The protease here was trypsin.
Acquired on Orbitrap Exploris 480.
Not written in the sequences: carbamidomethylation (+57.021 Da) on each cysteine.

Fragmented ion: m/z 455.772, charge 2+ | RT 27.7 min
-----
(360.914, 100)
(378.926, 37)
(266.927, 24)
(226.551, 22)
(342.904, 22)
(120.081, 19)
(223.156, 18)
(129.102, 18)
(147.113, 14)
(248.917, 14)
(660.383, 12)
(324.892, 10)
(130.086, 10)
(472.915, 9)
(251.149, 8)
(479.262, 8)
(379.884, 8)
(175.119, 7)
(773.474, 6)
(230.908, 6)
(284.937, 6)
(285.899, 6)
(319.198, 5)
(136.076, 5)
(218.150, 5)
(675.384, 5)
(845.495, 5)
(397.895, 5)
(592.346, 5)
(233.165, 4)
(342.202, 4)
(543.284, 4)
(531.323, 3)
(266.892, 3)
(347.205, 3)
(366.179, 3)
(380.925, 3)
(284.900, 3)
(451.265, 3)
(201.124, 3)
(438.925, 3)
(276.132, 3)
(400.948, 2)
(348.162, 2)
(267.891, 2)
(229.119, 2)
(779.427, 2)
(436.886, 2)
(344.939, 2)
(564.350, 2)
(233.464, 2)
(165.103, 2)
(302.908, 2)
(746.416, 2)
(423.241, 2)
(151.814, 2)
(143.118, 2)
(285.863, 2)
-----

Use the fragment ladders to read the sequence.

Since the precursor at m/z 455.772 has charge 2+, its neutral mass is 909.529 Da.

In the y series, reading runs from the C-terminus and begins at water plus a proton (19.018):
y1 147.113: +128.095 = K
y2 218.150: +71.037 = A
y3 319.198: +101.048 = T
y 660.383: +341.185 = an unread stretch
y 773.474: +113.091 = L/I
From the final y ion to the whole peptide (MH+): 137.06 = H

b fragments, read from the N-terminus, starting with one proton (1.007):
b2 251.149: +250.142 = maybe H + L/I; order not shown
b3 366.179: +115.030 = D
b4 479.262: +113.083 = L/I
b5 592.346: +113.084 = L/I
Subtract the last b ion from the whole peptide (MH+, less water): 300.18 = an unread stretch

The match is HIDLLTAK (calculated mass 909.528 Da). The masses do not tell L from I, so that choice is not read from the ladders.

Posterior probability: 99%
Peaks accounted for: 129.102 [y1-H2O], 130.086 [y1-NH3], 147.113 [y1], 201.124 [y2-NH3], 218.150 [y2], 223.156 [a2], 251.149 [b2], 319.198 [y3], 342.202 [IDL internal], 347.205 [b6 2+], 348.162 [b3-H2O], 366.179 [b3], 451.265 [a4], 479.262 [b4], 564.350 [a5], 592.346 [b5], 660.383 [y6], 675.384 [b6-H2O], 746.416 [b7-H2O], 773.474 [y7]